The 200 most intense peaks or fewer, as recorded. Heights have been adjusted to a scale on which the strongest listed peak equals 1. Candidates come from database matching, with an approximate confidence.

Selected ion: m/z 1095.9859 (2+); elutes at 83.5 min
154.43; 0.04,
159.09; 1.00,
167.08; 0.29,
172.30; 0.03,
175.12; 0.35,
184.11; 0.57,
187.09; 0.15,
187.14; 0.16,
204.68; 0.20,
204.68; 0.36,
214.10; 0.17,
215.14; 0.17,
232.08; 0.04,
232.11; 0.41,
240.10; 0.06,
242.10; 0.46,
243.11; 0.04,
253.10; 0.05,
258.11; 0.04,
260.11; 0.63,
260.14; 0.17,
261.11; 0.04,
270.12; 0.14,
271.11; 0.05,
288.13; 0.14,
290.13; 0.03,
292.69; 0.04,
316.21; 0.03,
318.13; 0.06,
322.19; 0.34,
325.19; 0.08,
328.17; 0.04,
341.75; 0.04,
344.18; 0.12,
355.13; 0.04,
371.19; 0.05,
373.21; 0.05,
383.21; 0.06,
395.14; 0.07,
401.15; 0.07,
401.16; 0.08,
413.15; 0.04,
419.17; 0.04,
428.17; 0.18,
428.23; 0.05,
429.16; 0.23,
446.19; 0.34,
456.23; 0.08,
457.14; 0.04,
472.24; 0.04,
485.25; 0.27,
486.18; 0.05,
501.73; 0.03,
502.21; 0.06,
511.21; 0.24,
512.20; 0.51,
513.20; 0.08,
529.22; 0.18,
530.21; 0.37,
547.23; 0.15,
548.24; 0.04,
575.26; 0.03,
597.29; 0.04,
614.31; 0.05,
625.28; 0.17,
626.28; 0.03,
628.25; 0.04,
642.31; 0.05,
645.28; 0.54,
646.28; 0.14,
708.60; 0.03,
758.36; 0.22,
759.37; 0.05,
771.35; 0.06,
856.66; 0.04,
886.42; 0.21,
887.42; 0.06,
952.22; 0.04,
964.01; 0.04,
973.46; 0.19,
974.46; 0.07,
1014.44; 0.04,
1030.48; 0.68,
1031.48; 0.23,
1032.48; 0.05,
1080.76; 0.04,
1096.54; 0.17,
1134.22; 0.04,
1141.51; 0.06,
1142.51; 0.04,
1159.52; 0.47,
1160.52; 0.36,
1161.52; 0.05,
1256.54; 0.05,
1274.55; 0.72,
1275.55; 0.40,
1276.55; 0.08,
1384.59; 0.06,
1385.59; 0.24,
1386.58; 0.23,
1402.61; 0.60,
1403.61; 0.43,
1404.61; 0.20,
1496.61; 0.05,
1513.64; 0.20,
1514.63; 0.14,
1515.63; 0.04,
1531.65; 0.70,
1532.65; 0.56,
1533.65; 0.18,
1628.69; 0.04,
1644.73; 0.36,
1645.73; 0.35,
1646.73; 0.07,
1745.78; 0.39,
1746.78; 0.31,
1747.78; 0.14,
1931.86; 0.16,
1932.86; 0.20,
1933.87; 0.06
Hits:
1. QMWTLEQDEGSQIC[Carbamidomethyl]YFR (confident, 99%)
Modifications: carbamidomethylation on C14
Share of listed intensity explained: 79%
Bonds covered: 15 of 16
Measured neutral mass: 2189.957 Da
Residues the ladder does not order: Q1-M2
Interpreted peaks: 159.09 imm. W, 175.12 y1, 187.14 internal TL-CO, 215.14 internal TL, 232.11 a2, 240.10 internal EQ-H2O, 242.10 b2-H2O, 258.11 internal EQ, 260.11 b2, 260.14 internal WT-CO, 261.11 b2 isotope, 270.12 internal WT-H2O, 288.13 internal WT, 290.13 internal MW-CO, 318.13 internal MW, 322.19 y2, 344.18 internal TLE, 371.19 internal LEQ, 401.16 internal MWT-H2O, 419.17 internal MWT, 428.17 b3-H2O, 429.16 b3-NH3, 446.19 b3, 472.24 internal TLEQ, 485.25 y3, 529.22 b4-H2O, 530.21 b4-NH3, 547.23 b4, 548.24 b4 isotope, 628.25 y4-NH3, 642.31 b5-H2O, 645.28 y4, 646.28 y4 isotope, 758.36 y5, 759.37 y5 isotope, 771.35 b6-H2O, 886.42 y6, 887.42 y6 isotope, 973.46 y7, 974.46 y7 isotope, 1014.44 b8-H2O, 1030.48 y8, 1031.48 y8 isotope, 1032.48 y8 2nd isotope, 1141.51 y9-H2O, 1142.51 y9-H2O isotope, 1159.52 y9, 1160.52 y9 isotope, 1161.52 y9 2nd isotope, 1256.54 y10-H2O, 1274.55 y10, 1275.55 y10 isotope, 1276.55 y10 2nd isotope, 1384.59 y11-H2O, 1385.59 y11-NH3, 1386.58 y11-NH3 isotope, 1402.61 y11, 1403.61 y11 isotope, 1404.61 y11 2nd isotope, 1513.64 y12-H2O, 1514.63 y12-H2O isotope, 1515.63 y12-H2O 2nd isotope, 1531.65 y12, 1532.65 y12 isotope, 1533.65 y12 2nd isotope, 1644.73 y13, 1645.73 y13 isotope, 1646.73 y13 2nd isotope, 1745.78 y14, 1746.78 y14 isotope, 1747.78 y14 2nd isotope, 1931.86 y15, 1932.86 y15 isotope, 1933.87 y15 2nd isotope

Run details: The protein sample was treated with trypsin for digestion. Spectra were acquired on Q Exactive.